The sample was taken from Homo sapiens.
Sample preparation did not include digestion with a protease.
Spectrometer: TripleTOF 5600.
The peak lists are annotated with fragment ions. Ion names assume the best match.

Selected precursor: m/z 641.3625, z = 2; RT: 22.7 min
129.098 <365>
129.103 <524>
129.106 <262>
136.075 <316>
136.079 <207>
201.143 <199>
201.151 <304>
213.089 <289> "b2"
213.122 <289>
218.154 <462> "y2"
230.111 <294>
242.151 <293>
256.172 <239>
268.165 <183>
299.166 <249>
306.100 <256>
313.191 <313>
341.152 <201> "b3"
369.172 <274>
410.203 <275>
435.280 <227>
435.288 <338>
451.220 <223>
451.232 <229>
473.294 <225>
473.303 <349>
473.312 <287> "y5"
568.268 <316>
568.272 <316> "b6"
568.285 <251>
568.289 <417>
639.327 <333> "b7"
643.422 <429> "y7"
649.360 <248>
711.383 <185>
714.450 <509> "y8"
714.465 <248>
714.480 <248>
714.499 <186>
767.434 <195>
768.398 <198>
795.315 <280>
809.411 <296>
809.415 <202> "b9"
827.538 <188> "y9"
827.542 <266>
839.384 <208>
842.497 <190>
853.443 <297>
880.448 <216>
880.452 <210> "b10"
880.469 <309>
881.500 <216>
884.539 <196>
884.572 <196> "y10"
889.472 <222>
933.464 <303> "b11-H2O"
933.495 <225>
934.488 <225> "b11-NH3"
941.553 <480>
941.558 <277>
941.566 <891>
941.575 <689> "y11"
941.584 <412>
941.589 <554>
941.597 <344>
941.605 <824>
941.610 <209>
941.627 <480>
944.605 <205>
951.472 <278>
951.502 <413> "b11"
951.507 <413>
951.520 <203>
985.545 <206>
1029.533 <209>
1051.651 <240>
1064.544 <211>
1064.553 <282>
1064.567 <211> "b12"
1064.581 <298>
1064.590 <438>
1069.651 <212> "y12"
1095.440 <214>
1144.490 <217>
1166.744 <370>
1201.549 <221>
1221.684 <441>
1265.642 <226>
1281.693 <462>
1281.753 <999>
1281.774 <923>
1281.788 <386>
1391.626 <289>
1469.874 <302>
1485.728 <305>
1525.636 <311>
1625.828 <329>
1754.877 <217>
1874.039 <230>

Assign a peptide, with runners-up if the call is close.
DPQGGLAGIAAIKA (confidence 99%)

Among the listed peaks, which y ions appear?
y2, y5, y7, y8, y9, y10, y11 and y12.

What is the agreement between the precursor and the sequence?
The error is +1.2 ppm relative to the theoretical m/z of 641.3617.

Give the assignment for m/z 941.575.
m/z 941.575 = y11; the last 11 residues (GGLAGIAAIKA), charge 1+.